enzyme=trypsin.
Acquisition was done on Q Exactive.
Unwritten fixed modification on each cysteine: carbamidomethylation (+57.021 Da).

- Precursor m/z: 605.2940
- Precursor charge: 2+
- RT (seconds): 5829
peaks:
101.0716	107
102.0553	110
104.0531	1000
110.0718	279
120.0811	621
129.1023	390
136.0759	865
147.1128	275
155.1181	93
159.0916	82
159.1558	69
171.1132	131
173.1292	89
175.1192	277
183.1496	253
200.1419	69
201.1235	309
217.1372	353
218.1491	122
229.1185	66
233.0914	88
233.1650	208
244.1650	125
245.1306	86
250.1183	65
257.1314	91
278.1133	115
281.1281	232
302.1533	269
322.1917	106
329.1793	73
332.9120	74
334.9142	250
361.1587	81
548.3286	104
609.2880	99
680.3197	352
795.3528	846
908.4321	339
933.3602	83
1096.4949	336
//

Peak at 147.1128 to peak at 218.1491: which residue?
The gap is 71.0363, which matches alanine (A), residue mass 71.0371.

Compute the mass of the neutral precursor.
Computed: 1208.573 Da. Method: (m/z − 1.00728) × 2.

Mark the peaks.
  102.06 imm. E
  104.05 imm. M
  120.08 imm. F
  129.10 y1-18
  147.11 y1
  171.11 b2
  201.12 y2-17
  217.14 MI-28 internal
  218.15 y2
  229.12 ID internal
  245.13 MI internal
  302.15 b3
  329.18 y3-18
  609.29 y5
  680.32 y6
  795.35 y7
  908.43 y8
  1096.49 y10

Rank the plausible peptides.
  LGMIDAFDEAK, probability 99%

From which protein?
Serpin B8 (SERPINB8, P50452), residues 286 to 296.

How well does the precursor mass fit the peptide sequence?
The error is -1.1 ppm relative to the theoretical m/z of 605.2946.

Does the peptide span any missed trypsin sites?
No site was missed.

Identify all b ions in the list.
b2 and b3.